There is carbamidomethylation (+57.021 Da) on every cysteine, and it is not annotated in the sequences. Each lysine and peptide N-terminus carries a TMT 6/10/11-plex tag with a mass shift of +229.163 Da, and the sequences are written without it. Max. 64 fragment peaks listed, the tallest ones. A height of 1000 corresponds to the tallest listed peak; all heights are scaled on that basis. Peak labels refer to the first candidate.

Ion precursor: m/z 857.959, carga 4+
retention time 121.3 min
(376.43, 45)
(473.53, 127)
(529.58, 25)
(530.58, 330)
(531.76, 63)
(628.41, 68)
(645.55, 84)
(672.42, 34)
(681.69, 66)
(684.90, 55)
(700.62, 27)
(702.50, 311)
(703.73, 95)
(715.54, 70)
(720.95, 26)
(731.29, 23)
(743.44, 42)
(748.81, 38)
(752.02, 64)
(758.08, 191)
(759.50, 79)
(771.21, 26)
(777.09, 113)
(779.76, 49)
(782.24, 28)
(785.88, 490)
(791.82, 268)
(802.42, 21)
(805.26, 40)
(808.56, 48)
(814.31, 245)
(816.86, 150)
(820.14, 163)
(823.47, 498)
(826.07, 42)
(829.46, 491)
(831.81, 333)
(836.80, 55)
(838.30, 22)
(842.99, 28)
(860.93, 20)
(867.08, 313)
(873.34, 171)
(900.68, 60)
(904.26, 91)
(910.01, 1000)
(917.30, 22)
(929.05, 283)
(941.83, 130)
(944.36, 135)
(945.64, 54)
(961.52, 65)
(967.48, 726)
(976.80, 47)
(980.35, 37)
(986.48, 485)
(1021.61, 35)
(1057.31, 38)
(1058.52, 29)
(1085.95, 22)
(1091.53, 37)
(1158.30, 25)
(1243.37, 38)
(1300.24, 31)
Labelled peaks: 376.43 y1 +K; 473.53 y2 +P; 530.58 y3 +G; 645.55 y4 +D; 702.50 y5 +G; 831.81 y6 +E; 842.99 y13²⁺; 816.86 b10²⁺; 873.34 b11²⁺ +I; 941.83 b12²⁺ +H; 1021.61 b13²⁺ +C; 758.08 b15³⁺ +TQ; 791.82 b16³⁺ +T; 1243.37 b17²⁺ +L; 829.46 b17³⁺; 867.08 b18³⁺ +L; 910.01 b19³⁺ +E; 929.05 b20³⁺ +G; 967.48 b21³⁺ +D; 986.48 b22³⁺ +G; 531.76 y3 13C
Match: SLATWENENKIHCTQTLLEGDGPK
Reliability: confident, 99%
PTMs: only the fixed ones
Chemical formula: C141[13C]12H245N36[15N]3O47S
Calculated mass: 3427.8014 Da
Matched intensity: 63%
Cleavages seen: 13 of 23
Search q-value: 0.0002
Protein match: Cellular retinoic acid-binding protein 1 (CRABP1, P29762)
Position in protein: 84-107
Taxon: Homo sapiens
Residues whose order the peaks leave open: S1-K10, T14-Q15

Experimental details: In terms of species, the sample is from Homo sapiens. Proteins were cut into peptides with trypsin. Fragmentation was carried out by CID, with Orbitrap Fusion as the instrument. Low-resolution MS/MS; allow 0.5 m/z on fragment masses.